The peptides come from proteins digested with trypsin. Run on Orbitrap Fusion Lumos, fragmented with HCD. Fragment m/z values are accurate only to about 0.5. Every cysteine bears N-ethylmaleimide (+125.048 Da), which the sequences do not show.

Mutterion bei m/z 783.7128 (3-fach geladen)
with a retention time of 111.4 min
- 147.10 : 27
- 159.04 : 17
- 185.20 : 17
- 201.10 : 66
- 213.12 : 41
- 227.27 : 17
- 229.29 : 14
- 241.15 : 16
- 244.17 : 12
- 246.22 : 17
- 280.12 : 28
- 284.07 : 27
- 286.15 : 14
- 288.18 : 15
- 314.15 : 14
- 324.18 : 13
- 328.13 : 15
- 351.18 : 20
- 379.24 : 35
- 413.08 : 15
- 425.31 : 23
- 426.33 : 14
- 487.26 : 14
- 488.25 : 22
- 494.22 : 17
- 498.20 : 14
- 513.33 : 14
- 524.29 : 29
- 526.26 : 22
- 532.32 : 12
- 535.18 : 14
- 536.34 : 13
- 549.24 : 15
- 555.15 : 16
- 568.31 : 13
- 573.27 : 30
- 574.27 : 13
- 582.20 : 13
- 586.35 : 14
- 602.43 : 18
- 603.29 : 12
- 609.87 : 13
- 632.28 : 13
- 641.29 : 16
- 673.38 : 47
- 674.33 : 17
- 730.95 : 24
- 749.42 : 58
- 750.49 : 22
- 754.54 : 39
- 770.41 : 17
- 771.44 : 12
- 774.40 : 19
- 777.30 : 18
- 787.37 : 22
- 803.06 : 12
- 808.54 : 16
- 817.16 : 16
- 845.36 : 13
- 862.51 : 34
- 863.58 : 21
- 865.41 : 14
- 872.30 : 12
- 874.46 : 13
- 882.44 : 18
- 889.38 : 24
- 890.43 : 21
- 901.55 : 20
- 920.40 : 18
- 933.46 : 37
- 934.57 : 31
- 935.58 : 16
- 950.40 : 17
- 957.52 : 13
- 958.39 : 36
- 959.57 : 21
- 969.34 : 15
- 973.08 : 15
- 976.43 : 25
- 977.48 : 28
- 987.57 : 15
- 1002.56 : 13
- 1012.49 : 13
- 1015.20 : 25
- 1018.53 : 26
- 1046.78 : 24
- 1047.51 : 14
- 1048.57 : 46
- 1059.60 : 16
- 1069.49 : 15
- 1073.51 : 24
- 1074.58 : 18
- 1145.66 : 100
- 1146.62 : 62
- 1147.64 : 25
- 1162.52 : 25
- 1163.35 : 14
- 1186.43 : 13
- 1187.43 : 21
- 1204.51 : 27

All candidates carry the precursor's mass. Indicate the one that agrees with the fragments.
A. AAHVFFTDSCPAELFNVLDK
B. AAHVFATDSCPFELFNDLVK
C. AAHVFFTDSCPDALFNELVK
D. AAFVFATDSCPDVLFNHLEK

C
Ion types: b and y; matched: 18 for A, 6 for B, 22 for C and 5 for D.

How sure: confident, 99%
Peak assignments: 147.10: y1, 246.22: y2, 488.25: y4, 602.43: y5, 749.42: y6, 862.51: y7, 933.46: y8, 1048.57: y9, 1145.66: y10, 573.27: y10^2, 730.95: y12^2, 280.12: b3, 379.24: b4, 526.26: b5, 673.38: b6, 774.40: b7, 889.38: b8, 976.43: b9, 1204.51: b10, 874.46: b15^2, 958.39: b9-H2O, 351.18: a4, 674.33: b6 iso1, 750.49: y6 iso1, 863.58: y7 iso1, 959.57: b9-H2O iso1, 1146.62: y10 iso1